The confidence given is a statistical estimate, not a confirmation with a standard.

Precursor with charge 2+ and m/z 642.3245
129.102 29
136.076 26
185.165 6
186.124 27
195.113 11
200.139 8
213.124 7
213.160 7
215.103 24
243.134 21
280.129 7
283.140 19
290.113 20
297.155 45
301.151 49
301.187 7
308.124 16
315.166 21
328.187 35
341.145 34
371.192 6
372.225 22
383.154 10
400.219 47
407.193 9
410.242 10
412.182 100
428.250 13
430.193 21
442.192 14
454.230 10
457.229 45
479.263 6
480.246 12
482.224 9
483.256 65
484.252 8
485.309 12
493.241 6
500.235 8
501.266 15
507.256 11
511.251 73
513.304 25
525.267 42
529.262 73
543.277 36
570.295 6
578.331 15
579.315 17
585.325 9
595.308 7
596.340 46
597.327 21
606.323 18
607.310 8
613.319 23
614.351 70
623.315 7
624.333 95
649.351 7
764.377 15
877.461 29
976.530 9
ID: GSYVLN[+0.9840]STKGEK
Est. probability: 65%
Neutral mass: 1282.634 Da
Fragment assignments: y1-H2O at 129.102 | y8 at 877.461 | imm Y at 136.076 | y3-H2O at 315.166 | b3-H2O at 290.113 | b3 at 308.124 | y7 at 764.377 | y9 at 976.530 | b4 at 407.193 | a3 at 280.129 | y6 at 649.351 | y10^2 at 570.295

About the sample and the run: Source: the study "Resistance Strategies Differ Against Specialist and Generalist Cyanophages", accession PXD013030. Sample details: organism: Synechococcus; treatment: cyanophage infection. Cleavage enzyme: trypsin. These are HCD spectra acquired on Q Exactive.